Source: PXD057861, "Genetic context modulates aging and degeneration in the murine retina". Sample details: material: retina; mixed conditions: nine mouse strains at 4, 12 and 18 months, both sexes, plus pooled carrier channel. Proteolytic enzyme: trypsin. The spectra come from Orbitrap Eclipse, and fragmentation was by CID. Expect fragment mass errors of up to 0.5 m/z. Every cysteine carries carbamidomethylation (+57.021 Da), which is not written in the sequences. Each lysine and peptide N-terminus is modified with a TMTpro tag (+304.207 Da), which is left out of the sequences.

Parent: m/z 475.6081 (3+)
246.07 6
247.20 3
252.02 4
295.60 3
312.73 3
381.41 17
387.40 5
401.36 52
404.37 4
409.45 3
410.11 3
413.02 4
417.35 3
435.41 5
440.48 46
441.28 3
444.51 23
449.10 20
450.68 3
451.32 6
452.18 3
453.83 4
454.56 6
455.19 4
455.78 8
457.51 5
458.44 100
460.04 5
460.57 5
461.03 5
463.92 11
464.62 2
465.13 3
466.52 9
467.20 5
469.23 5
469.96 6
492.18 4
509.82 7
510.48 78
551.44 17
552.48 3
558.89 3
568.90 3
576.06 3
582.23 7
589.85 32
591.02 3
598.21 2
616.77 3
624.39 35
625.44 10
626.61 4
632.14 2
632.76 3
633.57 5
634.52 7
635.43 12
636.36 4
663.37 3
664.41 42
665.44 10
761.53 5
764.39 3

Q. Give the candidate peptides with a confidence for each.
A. VFIHNPHTR [secure, 99%]

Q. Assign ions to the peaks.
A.
381.41,y6²⁺
401.36,b4²⁺
404.37,b1
458.44,b5²⁺
510.48,y4
551.44,b2
552.48,b2 13C
624.39,y5
625.44,y5 13C
664.41,b3
665.44,b3 13C
761.53,y6

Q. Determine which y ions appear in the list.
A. y4, y5 and y6.